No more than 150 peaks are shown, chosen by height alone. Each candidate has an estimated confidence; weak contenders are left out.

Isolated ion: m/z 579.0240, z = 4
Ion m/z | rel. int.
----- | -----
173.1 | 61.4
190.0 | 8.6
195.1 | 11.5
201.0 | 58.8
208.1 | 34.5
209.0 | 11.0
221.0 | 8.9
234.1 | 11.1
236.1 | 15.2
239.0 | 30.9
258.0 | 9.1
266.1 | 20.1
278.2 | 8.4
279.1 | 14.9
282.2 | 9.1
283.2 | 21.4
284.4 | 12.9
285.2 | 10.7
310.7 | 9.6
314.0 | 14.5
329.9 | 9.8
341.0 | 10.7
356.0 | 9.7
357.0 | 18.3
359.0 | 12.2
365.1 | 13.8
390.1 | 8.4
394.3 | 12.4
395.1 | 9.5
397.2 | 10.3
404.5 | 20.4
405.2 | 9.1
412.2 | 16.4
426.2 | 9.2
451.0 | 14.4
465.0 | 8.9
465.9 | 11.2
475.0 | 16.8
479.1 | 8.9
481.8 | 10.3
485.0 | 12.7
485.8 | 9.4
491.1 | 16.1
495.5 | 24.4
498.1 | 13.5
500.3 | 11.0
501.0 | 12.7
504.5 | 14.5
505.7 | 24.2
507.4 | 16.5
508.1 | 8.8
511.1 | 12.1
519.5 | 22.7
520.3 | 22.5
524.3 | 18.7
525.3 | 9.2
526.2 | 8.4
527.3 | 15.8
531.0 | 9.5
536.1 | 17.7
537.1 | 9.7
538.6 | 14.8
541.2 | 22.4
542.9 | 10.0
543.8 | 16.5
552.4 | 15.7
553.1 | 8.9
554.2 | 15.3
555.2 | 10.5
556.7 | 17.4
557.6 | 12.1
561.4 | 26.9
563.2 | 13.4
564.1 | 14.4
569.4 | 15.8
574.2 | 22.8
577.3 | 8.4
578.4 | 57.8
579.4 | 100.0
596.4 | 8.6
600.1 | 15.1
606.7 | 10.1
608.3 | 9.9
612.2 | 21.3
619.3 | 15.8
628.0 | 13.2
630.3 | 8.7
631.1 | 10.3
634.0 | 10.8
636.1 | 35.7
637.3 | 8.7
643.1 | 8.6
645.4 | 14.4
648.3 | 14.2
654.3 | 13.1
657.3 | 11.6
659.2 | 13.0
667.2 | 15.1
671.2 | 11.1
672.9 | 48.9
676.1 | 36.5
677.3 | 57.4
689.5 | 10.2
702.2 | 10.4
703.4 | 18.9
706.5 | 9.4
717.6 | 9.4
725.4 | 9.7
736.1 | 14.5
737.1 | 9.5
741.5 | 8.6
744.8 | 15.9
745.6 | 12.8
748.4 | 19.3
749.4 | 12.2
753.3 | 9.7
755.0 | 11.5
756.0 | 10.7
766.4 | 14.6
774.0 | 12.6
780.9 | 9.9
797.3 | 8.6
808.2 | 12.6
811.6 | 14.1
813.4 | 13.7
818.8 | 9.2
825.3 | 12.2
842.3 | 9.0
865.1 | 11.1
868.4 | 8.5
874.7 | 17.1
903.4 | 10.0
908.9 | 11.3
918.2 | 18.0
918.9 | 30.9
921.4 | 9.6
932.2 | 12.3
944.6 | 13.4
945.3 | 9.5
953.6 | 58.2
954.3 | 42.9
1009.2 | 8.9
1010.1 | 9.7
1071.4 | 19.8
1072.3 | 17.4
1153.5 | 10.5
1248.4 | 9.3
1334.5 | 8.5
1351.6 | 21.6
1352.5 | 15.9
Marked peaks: 283.2 y2, 412.2 y3, 541.2 y4, 677.3 y5, 1153.5 y9, 1351.6 y11, 676.1 y11(2+), 612.2 y16(3+), 953.6 y17(2+), 636.1 y17(3+), 208.1 b2, 279.1 b3, 825.3 b9, 481.8 b10(2+), 753.3 b15(2+), 818.8 b16(2+), 390.1 b4-H2O, 808.2 b9-NH3 or y6, 1352.5 y11 iso1
Proposed sequence: AK[Label:13C(6)15N(2)]AEASSGDHPTDTEMK[Label:13C(6)15N(2)]EEQK[Label:13C(6)15N(2)]
Posterior probability: 99%
Lower-ranked matches: -
PTMs: a heavy SILAC label on K2, a heavy SILAC label on K17 and a heavy SILAC label on K21
Theoretical neutral mass: 2312.0653 Da
Precursor error: +0.7 ppm
Explained intensity: 18%
Cleavages seen: 12 of 20
Protein: Peptidyl-prolyl cis-trans isomerase FKBP4 (FKBP4, Q02790)
Protein positions: 425-445
Protein's organism: Homo sapiens
Neutral mass: 2312.067 Da
Order not fixed by the main ion series: A1-K2, S6-D9, P11-T12, D13-E15, Q20-K21

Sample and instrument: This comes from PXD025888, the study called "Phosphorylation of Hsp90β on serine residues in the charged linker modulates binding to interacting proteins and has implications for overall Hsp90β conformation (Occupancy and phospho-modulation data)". Biological source: Homo sapiens. Recorded on Orbitrap Fusion. Fragment tolerance: 0.5 m/z.